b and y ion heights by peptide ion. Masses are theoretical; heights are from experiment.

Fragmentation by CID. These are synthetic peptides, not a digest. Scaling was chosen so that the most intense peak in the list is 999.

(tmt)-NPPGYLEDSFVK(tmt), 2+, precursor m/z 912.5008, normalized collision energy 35
344.213(170) <b_1>
376.276(90) <y_1>
441.266(30) <b_2>
475.344(40) <y_2>
595.340(10) <b_4>
622.413(30) <y_3>
692.372(40) <y_10²⁺>
709.445(330) <y_4>
740.898(999) <y_11²⁺>
758.403(40) <b_5>
824.472(60) <y_5>
871.488(30) <b_6>
953.514(40) <y_6>
1000.530(40) <b_7>
1066.598(50) <y_7>
1115.557(210) <b_8>
1202.589(10) <b_9>
1229.661(20) <y_8>
1286.683(60) <y_9>
1349.657(30) <b_10>
1383.736(80) <y_10>
1448.726(60) <b_11>
1480.788(330) <y_11>

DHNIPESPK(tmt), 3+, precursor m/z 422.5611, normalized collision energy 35
237.168(999) <y_2²⁺>
253.093(70) <b_2>
280.684(280) <y_3²⁺>
289.140(40) <b_5²⁺>
345.205(30) <y_4²⁺>
353.661(70) <b_6²⁺>
367.136(60) <b_3>
376.276(190) <y_1>
393.732(170) <y_5²⁺>
397.177(649) <b_7²⁺>
445.704(30) <b_8²⁺>
450.274(10) <y_6²⁺>
473.328(430) <y_2>
480.220(340) <b_4>
507.295(10) <y_7²⁺>
560.361(70) <y_3>
577.273(20) <b_5>
689.403(20) <y_4>
706.315(140) <b_6>
793.348(260) <b_7>

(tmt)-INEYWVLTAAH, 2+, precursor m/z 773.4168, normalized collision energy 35
227.114(64) <y_2>
298.151(97) <y_3>
343.254(97) <b_1>
399.199(129) <y_4>
457.297(322) <b_2>
512.283(97) <y_5>
545.272(32) <y_9²⁺>
586.340(129) <b_3>
611.351(64) <y_6>
749.403(419) <b_4>
797.430(32) <y_7>
935.482(870) <b_5>
960.494(64) <y_8>
1034.551(838) <b_6>
1089.536(32) <y_9>
1147.635(483) <b_7>
1203.579(64) <y_10>
1248.683(258) <b_8>
1319.720(193) <b_9>
1390.757(999) <b_10>

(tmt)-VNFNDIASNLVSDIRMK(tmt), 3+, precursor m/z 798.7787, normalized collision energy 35
329.239(110) <b_1>
332.212(40) <y_3²⁺>
376.276(210) <y_1>
388.754(999) <y_4²⁺>
443.282(80) <b_2>
446.268(50) <y_5²⁺>
489.784(80) <y_6²⁺>
507.316(200) <y_2>
539.318(20) <y_7²⁺>
590.350(80) <b_3>
595.860(60) <y_8²⁺>
652.882(70) <y_9²⁺>
663.417(370) <y_3>
696.398(100) <y_10²⁺>
704.393(130) <b_4>
731.916(80) <y_11²⁺>
776.501(420) <y_4>
788.458(470) <y_12²⁺>
819.420(659) <b_5>
845.972(110) <y_13²⁺>
891.528(70) <y_5>
902.993(90) <y_14²⁺>
932.504(130) <b_6>
944.510(160) <b_15²⁺>
976.527(180) <y_15²⁺>
978.560(240) <y_6>
1003.541(110) <b_7>
1010.030(130) <b_16²⁺>
1033.549(440) <y_16²⁺>
1077.629(120) <y_7>
1090.573(70) <b_8>
1190.713(50) <y_8>
1204.616(90) <b_9>
1304.756(10) <y_9>
1317.700(40) <b_10>
1391.788(40) <y_10>
1416.768(50) <b_11>
1462.825(70) <y_11>
1503.800(20) <b_12>
1575.909(20) <y_12>
1618.827(250) <b_13>

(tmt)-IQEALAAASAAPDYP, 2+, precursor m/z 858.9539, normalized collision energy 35
279.134(33) <y_2>
491.214(450) <y_4>
562.251(198) <y_5>
600.355(33) <b_3>
633.288(44) <y_6>
671.393(66) <b_4>
720.320(208) <y_7>
784.477(88) <b_5>
791.357(66) <y_8>
926.551(154) <b_7>
933.431(22) <y_10>
997.588(296) <b_8>
1084.620(77) <b_9>
1155.657(176) <b_10>
1226.694(999) <b_11>
1374.654(11) <y_14>
1438.774(11) <b_13>

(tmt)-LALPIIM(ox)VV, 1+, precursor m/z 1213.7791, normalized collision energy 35
343.254(20) <b_1>
414.291(90) <b_2>
527.375(270) <b_3>
624.428(30) <b_4>
687.411(140) <y_6>
737.512(190) <b_5>
800.495(30) <y_7>
850.596(270) <b_6>
871.532(20) <y_8>
997.632(400) <b_7>
1096.700(999) <b_8>

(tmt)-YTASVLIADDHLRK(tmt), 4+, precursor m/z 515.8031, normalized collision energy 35
299.854(10) <y_5³⁺>
323.234(10) <y_3²⁺>
361.875(20) <y_7³⁺>
376.276(80) <y_1>
391.764(50) <y_4²⁺>
399.570(190) <y_8³⁺>
437.264(290) <y_9³⁺>
449.277(60) <y_5²⁺>
470.287(40) <y_10³⁺>
494.281(50) <b_2>
499.298(50) <y_11³⁺>
506.790(120) <y_6²⁺>
542.309(599) <y_7²⁺>
565.318(30) <b_3>
598.851(999) <y_8²⁺>
652.350(100) <b_4>
655.393(420) <y_9²⁺>
704.927(20) <y_10²⁺>
748.443(10) <y_11²⁺>
751.419(360) <b_5>
864.503(160) <b_6>

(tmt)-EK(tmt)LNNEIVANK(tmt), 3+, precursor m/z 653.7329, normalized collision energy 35
359.213(20) <b_1>
376.276(70) <y_1>
415.281(20) <b_3²⁺>
472.302(90) <b_4²⁺>
490.319(180) <y_2>
529.324(160) <b_5²⁺>
561.356(370) <y_3>
593.845(999) <b_6²⁺>
660.424(260) <y_4>
699.922(569) <b_8²⁺>
716.471(10) <b_2>
735.440(140) <b_9²⁺>
773.508(160) <y_5>
800.993(70) <y_10²⁺>
902.551(270) <y_6>
943.598(10) <b_4>
1016.594(30) <y_7>
1130.637(10) <y_8>
1186.683(20) <b_6>
1299.767(10) <b_7>

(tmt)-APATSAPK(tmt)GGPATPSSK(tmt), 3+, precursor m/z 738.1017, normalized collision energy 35
301.207(150) <b_1>
376.276(30) <y_1>
463.308(30) <y_2>
469.297(20) <b_3>
550.340(20) <y_3>
570.345(30) <b_4>
591.866(90) <b_8²⁺>
620.377(40) <b_9²⁺>
647.393(320) <y_4>
648.887(180) <b_10²⁺>
657.377(50) <b_5>
694.419(10) <y_10²⁺>
697.414(10) <b_11²⁺>
728.414(60) <b_6>
742.945(150) <y_11²⁺>
748.440(50) <y_5>
778.464(60) <y_12²⁺>
783.456(140) <b_13²⁺>
819.477(10) <y_6>
821.980(50) <y_13²⁺>
872.504(80) <y_14²⁺>
875.499(20) <b_15²⁺>
908.022(30) <y_15²⁺>
916.530(80) <y_7>
919.015(10) <b_16²⁺>
956.549(999) <y_16²⁺>
973.552(40) <y_8>
1030.573(190) <y_9>
1484.884(20) <y_11>

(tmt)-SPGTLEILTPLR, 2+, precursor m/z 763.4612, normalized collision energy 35
288.203(10) <y_2>
317.202(210) <b_1>
385.256(60) <y_3>
471.276(20) <b_3>
486.303(50) <y_4>
572.324(50) <b_4>
599.388(80) <y_5>
605.364(30) <y_11²⁺>
685.408(60) <b_5>
712.472(320) <y_6>
814.451(320) <b_6>
841.514(110) <y_7>
927.535(160) <b_7>
954.598(80) <y_8>
1040.619(150) <b_8>
1055.646(40) <y_9>
1112.667(80) <y_10>
1141.667(160) <b_9>
1209.720(999) <y_11>
1351.803(50) <b_11>

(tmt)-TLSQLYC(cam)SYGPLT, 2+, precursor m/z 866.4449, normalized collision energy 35
330.202(208) <y_3>
331.218(73) <b_1>
387.224(416) <y_4>
444.302(135) <b_2>
531.334(73) <b_3>
550.287(270) <y_5>
637.319(281) <y_6>
659.393(198) <b_4>
772.477(552) <b_5>
797.350(562) <y_7>
935.540(905) <b_6>
960.413(260) <y_8>
1073.497(94) <y_9>
1095.571(541) <b_7>
1182.603(385) <b_8>
1201.556(42) <y_10>
1288.588(52) <y_11>
1345.666(999) <b_9>
1401.672(42) <y_12>
1402.687(593) <b_10>

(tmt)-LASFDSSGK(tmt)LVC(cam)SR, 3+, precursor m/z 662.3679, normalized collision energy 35
343.254(80) <b_1>
414.291(60) <b_2>
422.182(30) <y_3>
496.300(10) <y_6²⁺>
501.323(40) <b_3>
521.250(20) <y_4>
524.810(40) <y_7²⁺>
568.326(30) <y_8²⁺>
611.842(999) <y_9²⁺>
634.334(50) <y_5>
648.392(80) <b_4>
669.356(20) <y_10²⁺>
676.385(70) <b_9²⁺>
732.927(150) <b_10²⁺>
742.890(40) <y_11²⁺>
763.419(619) <b_5>
782.461(200) <b_11²⁺>
786.406(130) <y_12²⁺>
821.925(290) <y_13²⁺>
850.451(20) <b_6>
862.476(60) <b_12²⁺>
905.992(90) <b_13²⁺>
1048.614(20) <y_7>
1222.677(10) <y_9>

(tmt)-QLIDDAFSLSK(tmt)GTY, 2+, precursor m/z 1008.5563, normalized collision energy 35
358.229(240) <b_1>
471.313(250) <b_2>
584.397(210) <b_3>
601.835(20) <y_9²⁺>
659.348(20) <y_10²⁺>
697.408(130) <y_4>
699.424(679) <b_4>
716.862(40) <y_11²⁺>
773.404(10) <y_12²⁺>
784.440(260) <y_5>
814.451(999) <b_5>
829.946(170) <y_13²⁺>
838.985(330) <b_11²⁺>
867.496(230) <b_12²⁺>
885.488(250) <b_6>
897.524(130) <y_6>
918.019(360) <b_13²⁺>
984.556(300) <y_7>
1032.556(170) <b_7>
1119.588(80) <b_8>
1131.625(170) <y_8>
1202.662(769) <y_9>
1232.672(60) <b_9>
1317.689(589) <y_10>
1319.704(80) <b_10>
1432.716(290) <y_11>
1545.800(150) <y_12>
1658.884(130) <y_13>

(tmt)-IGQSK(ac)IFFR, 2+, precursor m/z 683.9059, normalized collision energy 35
322.187(40) <y_2>
343.254(250) <b_1>
393.240(10) <b_5²⁺>
400.276(110) <b_2>
449.782(30) <b_6²⁺>
469.256(110) <y_3>
523.316(20) <b_7²⁺>
528.334(190) <b_3>
582.340(80) <y_4>
596.850(10) <b_8²⁺>
615.366(100) <b_4>
752.445(90) <y_5>
785.472(490) <b_5>
839.477(180) <y_6>
898.556(619) <b_6>
967.536(100) <y_7>
1024.557(999) <y_8>
1045.624(350) <b_7>
1192.693(200) <b_8>